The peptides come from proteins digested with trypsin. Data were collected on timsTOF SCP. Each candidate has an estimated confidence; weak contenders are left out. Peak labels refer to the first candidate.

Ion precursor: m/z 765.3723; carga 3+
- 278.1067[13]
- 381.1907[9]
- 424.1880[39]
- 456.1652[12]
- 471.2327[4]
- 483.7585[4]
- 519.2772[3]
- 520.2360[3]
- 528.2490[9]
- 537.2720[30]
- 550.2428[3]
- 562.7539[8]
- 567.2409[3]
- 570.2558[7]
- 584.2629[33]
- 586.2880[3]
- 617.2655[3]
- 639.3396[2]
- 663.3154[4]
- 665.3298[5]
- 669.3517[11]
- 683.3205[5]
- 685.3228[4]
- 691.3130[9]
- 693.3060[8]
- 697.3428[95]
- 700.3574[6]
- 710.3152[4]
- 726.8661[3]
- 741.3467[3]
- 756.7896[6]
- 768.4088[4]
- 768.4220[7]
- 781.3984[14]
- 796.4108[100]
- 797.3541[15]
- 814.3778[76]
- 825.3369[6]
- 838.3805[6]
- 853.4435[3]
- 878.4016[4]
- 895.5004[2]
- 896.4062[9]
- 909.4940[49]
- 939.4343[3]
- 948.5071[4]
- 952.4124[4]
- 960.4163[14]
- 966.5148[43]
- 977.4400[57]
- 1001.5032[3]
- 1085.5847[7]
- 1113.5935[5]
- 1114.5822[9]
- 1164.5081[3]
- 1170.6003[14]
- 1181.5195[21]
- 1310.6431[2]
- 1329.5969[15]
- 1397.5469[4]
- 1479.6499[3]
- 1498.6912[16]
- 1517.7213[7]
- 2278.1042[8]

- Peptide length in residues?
  Its length is 20 residues.

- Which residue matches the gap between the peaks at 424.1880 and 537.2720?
  The observed gap, 113.0840, agrees with the residue mass of leucine or isoleucine (L/I), 113.0841.

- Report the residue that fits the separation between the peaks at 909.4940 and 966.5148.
  The peaks are 57.0208 apart, matching glycine (G) with residue mass 57.0215.

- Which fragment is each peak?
  424.1880  y4
456.1652  internal-PDEN
471.2327  internal-YLHG
483.7585  b9^2
528.2490  internal-NYLH
537.2720  y5
562.7539  y9^2
567.2409  b5-NH3
584.2629  b5
669.3517  a6
693.3060  y12^2
697.3428  b6
741.3467  y13-NH3^2
796.4108  b7
797.3541  y7-NH3
814.3778  y7
909.4940  b8
948.5071  b9-H2O
960.4163  y8-NH3
966.5148  b9
977.4400  y8
1085.5847  a10
1113.5935  b10
1164.5081  y10-NH3
1170.6003  b11
1181.5195  y10
1498.6912  y13

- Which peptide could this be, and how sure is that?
  KPDENIVLGFGFYNYLHGPN
Assignment confidence: 0.99

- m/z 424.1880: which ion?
  Assignment for m/z 424.1880: y4, i.e. the last 4 residues (HGPN), charge 1+.

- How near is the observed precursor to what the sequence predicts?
  The calculated value is m/z 765.3795, and the resulting error is -9.4 ppm.